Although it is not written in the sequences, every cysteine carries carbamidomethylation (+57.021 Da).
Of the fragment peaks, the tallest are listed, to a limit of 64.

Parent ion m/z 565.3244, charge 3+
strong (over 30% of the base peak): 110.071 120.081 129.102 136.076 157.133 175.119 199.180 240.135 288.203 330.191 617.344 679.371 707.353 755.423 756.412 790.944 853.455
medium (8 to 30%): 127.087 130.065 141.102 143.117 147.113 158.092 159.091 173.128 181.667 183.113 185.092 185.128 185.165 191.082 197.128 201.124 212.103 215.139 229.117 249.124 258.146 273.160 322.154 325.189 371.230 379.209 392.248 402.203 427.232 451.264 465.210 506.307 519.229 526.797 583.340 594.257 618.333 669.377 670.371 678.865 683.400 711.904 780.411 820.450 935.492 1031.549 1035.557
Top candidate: LASGSLLGPDRPIELR (confidence 99%)
Elemental formula: C74H128N22O23
Theoretical neutral mass: 1692.9523 Da
Matched intensity: 32%
Observed mass: 1692.951 Da
Stretches of unproven order: S5-L6, G8-D10, R11-E14
Explained peaks:
| m/z | ion |
|---|---|
| 755.423 | y14²⁺ |
| 175.119 | y1 |
| 288.203 | y2 |
| 157.133 | a2 |
| 790.944 | y15²⁺ |
| 240.135 | internal GSL-H2O |
| 526.797 | y9²⁺ |
| 583.340 | y10²⁺ |
| 711.904 | y13²⁺ |
| 258.146 | internal GSL |
| 185.128 | b2 |
| 683.400 | y12²⁺ |
| 158.092 | y1-NH3 |
| 392.248 | y6²⁺ |
| 1035.557 | y9-NH3 |
| 371.230 | internal GSLL |

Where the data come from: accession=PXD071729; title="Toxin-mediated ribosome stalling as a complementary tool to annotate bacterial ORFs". The analysed material came from Mycobacterium tuberculosis H37Rv. Protein digestion was performed with trypsin. What were the spectra measured on? Orbitrap Eclipse.